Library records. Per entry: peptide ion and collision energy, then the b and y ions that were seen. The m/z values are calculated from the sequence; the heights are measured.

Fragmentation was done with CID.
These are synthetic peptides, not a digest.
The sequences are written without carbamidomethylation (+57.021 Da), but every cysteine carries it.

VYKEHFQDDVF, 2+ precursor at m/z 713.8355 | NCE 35
(1261.585,30)(b10) (1164.532,50)(y9) (1162.516,90)(b9)
(1047.489,50)(b8) (1036.437,50)(y8) (932.462,80)(b7)
(907.394,40)(y7) (804.404,90)(b6) (770.336,50)(y6)
(664.301,60)(y10++) (657.336,110)(b5) (631.296,999)(b10++)
(623.267,170)(y5) (582.770,50)(y9++) (581.762,460)(b9++)
(524.248,80)(b8++) (520.277,40)(b4) (495.209,10)(y4)
(466.735,20)(b7++) (391.234,20)(b3) (265.155,20)(y2)
(263.139,40)(b2)

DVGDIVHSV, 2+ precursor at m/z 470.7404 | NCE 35
(823.394,30)(b8) (736.362,20)(b7) (726.378,999)(y7)
(669.357,50)(y6) (599.304,80)(b6) (554.330,100)(y5)
(500.235,160)(b5) (441.246,240)(y4) (413.227,30)(y8++)
(412.201,90)(b8++) (387.151,90)(b4) (368.685,10)(b7++)
(363.693,20)(y7++) (342.177,140)(y3) (272.124,20)(b3)
(215.103,320)(b2) (205.118,10)(y2)

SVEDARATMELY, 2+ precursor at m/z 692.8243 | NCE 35
(1203.567,120)(b11) (1198.541,40)(y10) (1090.483,390)(b10)
(1069.498,30)(y9) (961.441,220)(b9) (954.471,20)(y8)
(883.434,30)(y7) (830.400,180)(b8) (729.353,60)(b7)
(727.333,30)(y6) (658.315,70)(b6) (656.296,30)(y5)
(602.287,999)(b11++) (599.774,60)(y10++) (555.248,90)(y4)
(545.745,410)(b10++) (535.253,20)(y9++) (502.214,10)(b5)
(481.224,20)(b9++) (431.177,20)(b4) (424.208,50)(y3)
(316.150,10)(b3) (295.165,130)(y2)

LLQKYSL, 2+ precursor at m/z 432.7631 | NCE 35
(751.435,60)(y6) (733.424,80)(b6) (646.392,30)(b5)
(638.351,999)(y5) (510.292,120)(y4) (483.329,10)(b4)
(382.197,10)(y3) (376.221,60)(y6++) (367.216,30)(b6++)
(355.234,50)(b3) (319.679,40)(y5++) (227.175,340)(b2)
(219.134,30)(y2) (132.102,20)(y1)

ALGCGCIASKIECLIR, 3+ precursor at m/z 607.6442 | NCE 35
(818.902,999)(y14++) (803.444,30)(y6) (790.391,80)(y13++)
(767.365,10)(b14++) (710.376,140)(y12++) (690.360,50)(y5)
(681.865,10)(y11++) (630.807,10)(b12++) (566.286,10)(b11++)
(561.318,30)(y4) (545.308,30)(y9++) (509.789,30)(y8++)
(466.273,10)(y7++) (402.181,10)(b4) (185.128,20)(b2)

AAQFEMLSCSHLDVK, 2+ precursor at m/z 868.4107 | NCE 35
(1589.709,260)(b14) (1490.640,714)(b13) (1465.681,143)(y12)
(1375.613,272)(b12) (1318.613,234)(y11) (1262.529,156)(b11)
(1189.570,532)(y10) (1125.470,52)(b10) (1058.530,454)(y9)
(1038.438,39)(b9) (945.446,999)(y8) (878.408,52)(b8)
(858.414,960)(y7) (832.892,830)(y14++) (797.374,234)(y13++)
(795.358,156)(b14++) (791.376,169)(b7) (745.824,169)(b13++)
(733.344,272)(y12++) (698.383,195)(y6) (688.310,195)(b12++)
(678.292,260)(b6) (659.810,104)(y11++) (631.768,39)(b11++)
(611.351,104)(y5) (595.289,26)(y10++) (547.251,78)(b5)
(529.769,272)(y9++) (474.292,117)(y4) (429.711,39)(y7++)
(418.208,39)(b4) (361.208,117)(y3) (271.140,39)(b3)
(246.181,52)(y2)

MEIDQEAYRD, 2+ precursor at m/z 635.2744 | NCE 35
(1138.501,51)(y9) (1009.458,692)(y8) (980.403,128)(b8)
(896.374,589)(y7) (817.340,141)(b7) (781.348,256)(y6)
(746.303,102)(b6) (653.289,243)(y5) (617.260,999)(b5)
(569.754,295)(y9++) (568.756,730)(b9++) (524.246,512)(y4)
(505.233,192)(y8++) (489.201,218)(b4) (453.209,359)(y3)
(448.691,51)(y7++) (391.177,64)(y6++) (374.174,166)(b3)
(290.146,218)(y2) (261.090,410)(b2)

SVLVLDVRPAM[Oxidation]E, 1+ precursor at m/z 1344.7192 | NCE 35
(1197.666,100)(b11) (1158.619,25)(y10) (1050.631,25)(b10)
(1045.535,25)(y9) (882.541,212)(b8) (833.382,25)(y7)
(726.440,25)(b7) (718.355,999)(y6) (627.371,37)(b6)
(619.287,12)(y5) (463.186,12)(y4) (399.260,25)(b4)

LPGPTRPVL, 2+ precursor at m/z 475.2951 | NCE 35
(836.499,30)(y8) (739.446,210)(y7) (682.425,60)(y6)
(622.367,10)(b6) (585.372,20)(y5) (466.266,60)(b5)
(418.753,999)(y8++) (409.748,90)(b8++) (370.227,50)(y7++)
(341.716,60)(y6++) (328.223,20)(y3) (268.166,10)(b3)
(211.144,40)(b2)

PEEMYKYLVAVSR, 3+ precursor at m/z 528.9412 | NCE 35
(1054.491,60)(b8) (941.407,50)(b7) (935.567,10)(y8)
(807.472,260)(y7) (778.344,220)(b6) (744.382,390)(y12++)
(705.852,20)(b12++) (679.860,969)(y11++) (662.336,30)(b11++)
(650.249,350)(b5) (644.409,370)(y6) (615.339,120)(y10++)
(612.802,60)(b10++) (577.284,60)(b9++) (549.819,100)(y9++)
(531.325,40)(y5) (487.186,150)(b4) (471.207,230)(b7++)
(468.287,50)(y8++) (432.257,999)(y4) (404.240,70)(y7++)
(361.219,300)(y3) (356.145,140)(b3) (322.708,10)(y6++)
(266.166,30)(y5++) (262.151,70)(y2) (227.103,150)(b2)
(216.632,10)(y4++) (175.119,40)(y1)

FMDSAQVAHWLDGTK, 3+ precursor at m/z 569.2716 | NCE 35
(780.351,130)(b14++) (714.349,999)(y13++) (701.316,10)(b12++)
(656.836,50)(y12++) (613.320,30)(y11++) (394.143,20)(b3)
(305.182,10)(y3) (279.116,40)(b2)

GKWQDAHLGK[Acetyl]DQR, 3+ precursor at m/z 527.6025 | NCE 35
(1081.538,20)(y9) (966.512,10)(y8) (936.469,10)(b8)
(895.474,10)(y7) (823.385,60)(b7) (758.416,130)(y6)
(698.342,999)(y11++) (686.326,10)(b6) (645.331,180)(y5)
(639.815,939)(b11++) (615.289,240)(b5) (605.302,100)(y10++)
(588.310,30)(y4) (582.301,20)(b10++) (541.273,40)(y9++)
(500.262,10)(b4) (497.249,10)(b9++) (483.759,569)(y8++)
(468.738,80)(b8++) (448.241,40)(y7++) (418.204,10)(y3)
(412.196,80)(b7++) (379.711,50)(y6++) (372.203,40)(b3)
(343.666,10)(b6++) (303.178,509)(y2) (186.124,70)(b2)

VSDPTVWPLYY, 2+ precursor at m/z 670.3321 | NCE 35
(1158.583,40)(b10) (995.520,30)(b9) (785.383,180)(b7)
(741.361,999)(y5) (599.304,789)(b6) (555.281,180)(y4)
(345.145,20)(y2)